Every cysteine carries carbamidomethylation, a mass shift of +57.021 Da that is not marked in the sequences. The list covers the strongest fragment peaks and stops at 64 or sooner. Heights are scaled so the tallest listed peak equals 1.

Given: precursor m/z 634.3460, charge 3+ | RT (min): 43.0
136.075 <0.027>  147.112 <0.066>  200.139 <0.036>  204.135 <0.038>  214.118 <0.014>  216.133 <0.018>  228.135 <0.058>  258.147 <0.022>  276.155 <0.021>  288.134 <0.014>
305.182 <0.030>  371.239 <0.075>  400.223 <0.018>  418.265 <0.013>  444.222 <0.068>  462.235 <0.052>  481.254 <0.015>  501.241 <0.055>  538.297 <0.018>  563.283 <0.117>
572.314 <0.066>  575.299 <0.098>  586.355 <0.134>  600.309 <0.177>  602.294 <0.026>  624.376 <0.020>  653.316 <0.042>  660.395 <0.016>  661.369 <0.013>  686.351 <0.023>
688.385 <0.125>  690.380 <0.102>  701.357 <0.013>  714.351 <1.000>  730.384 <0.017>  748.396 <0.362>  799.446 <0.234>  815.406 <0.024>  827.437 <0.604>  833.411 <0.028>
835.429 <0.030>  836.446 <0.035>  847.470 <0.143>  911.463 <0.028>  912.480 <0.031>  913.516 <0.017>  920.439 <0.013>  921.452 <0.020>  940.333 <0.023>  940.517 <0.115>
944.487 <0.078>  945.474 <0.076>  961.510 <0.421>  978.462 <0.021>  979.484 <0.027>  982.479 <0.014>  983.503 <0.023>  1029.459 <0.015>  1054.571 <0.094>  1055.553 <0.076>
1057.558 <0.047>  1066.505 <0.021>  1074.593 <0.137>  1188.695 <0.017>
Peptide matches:
1. TRADGVNILNVGKTWEK (0.99)
Mods: none; Elemental formula: C83H137N25O26; Calculated mass: 1900.0167 Da; Cleavages seen: 12 of 16; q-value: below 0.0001; Source protein: Small ribosomal subunit protein uS2 (RPS0, A0A8S8ZKC6); Taxon: Sordaria macrospora; Neutral mass: 1900.016 Da; Order not shown by the fragments: T1-D4, G12-K13
Identified fragments: 147.112 = y1, 276.155 = y2, 462.235 = y3, 563.283 = y4, 748.396 = y6, 847.470 = y7, 961.510 = y8, 481.254 = y8^2, 1074.593 = y9, 444.222 = b4, 501.241 = b5, 600.309 = b6, 714.351 = b7, 827.437 = b8, 940.517 = b9, 1054.571 = b10, 258.147 = y2-H2O, 730.384 = y6-H2O, 944.487 = y8-NH3, 1057.558 = y9-NH3, 661.369 = b13-NH3^2, 572.314 = a6, 799.446 = a8, 200.139 = int. NI-CO, 214.118 = int. VN, 228.135 = int. NI, 288.134 = int. TW
Looks chimeric with: M(ox)RGTLIFSGSSCPALTGK, 3+, precursor 633.65. Ions: 204.135 = y2, 305.182 = y3, 418.265 = y4, 575.299 = b5, 586.355 = y6, 688.385 = b6

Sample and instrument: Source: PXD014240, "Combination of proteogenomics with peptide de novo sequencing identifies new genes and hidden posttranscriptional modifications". Organism(s): Sordaria macrospora. Sample details: strain: R19027 (wild type); genotype: wild type; genome: PRJNA391581; material: mycelium; time: 7 days; medium: BMM liquid medium; method: trypsin digestion, pH 8. Protein digestion was performed with trypsin.